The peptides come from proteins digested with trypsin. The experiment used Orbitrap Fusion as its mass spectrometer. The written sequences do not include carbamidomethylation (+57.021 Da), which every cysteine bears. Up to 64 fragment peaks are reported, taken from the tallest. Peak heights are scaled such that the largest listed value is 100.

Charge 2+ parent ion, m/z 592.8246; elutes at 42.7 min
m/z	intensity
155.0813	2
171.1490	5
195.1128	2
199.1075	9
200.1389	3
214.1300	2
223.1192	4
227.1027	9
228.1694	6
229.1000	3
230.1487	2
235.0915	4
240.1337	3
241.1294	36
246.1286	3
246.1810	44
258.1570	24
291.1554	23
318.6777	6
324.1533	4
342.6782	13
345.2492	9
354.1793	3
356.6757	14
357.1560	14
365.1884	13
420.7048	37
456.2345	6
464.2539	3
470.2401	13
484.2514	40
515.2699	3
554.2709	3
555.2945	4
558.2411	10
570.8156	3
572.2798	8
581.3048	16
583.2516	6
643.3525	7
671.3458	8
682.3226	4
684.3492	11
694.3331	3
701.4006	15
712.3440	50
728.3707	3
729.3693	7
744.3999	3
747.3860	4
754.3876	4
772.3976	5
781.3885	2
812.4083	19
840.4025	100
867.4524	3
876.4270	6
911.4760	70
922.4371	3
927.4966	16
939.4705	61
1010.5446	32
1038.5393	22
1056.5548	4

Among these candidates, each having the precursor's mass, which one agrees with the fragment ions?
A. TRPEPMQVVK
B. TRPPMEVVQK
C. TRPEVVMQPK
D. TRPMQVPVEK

(A)

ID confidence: confident, 99%
Fragment ions: [(199.1075, "int PE-CO"), (227.1027, "int PE"), (228.1694, "y2-H2O"), (229.1000, "int PM"), (241.1294, "b2-NH3"), (246.1810, "y2"), (258.1570, "b2"), (291.1554, "b5²⁺"), (324.1533, "int PEP"), (345.2492, "y3"), (356.6757, "b6²⁺"), (357.1560, "int PMQ"), (420.7048, "b7²⁺"), (464.2539, "y8²⁺"), (470.2401, "b8²⁺"), (484.2514, "b4"), (555.2945, "int PMQVV"), (581.3048, "b5"), (583.2516, "int PEPMQ"), (682.3226, "int PEPMQV"), (684.3492, "a6"), (694.3331, "b6-H2O"), (701.4006, "y6"), (712.3440, "b6"), (812.4083, "a7"), (840.4025, "b7"), (911.4760, "a8"), (922.4371, "b8-NH3"), (927.4966, "y8"), (939.4705, "b8"), (1010.5446, "a9"), (1038.5393, "b9")]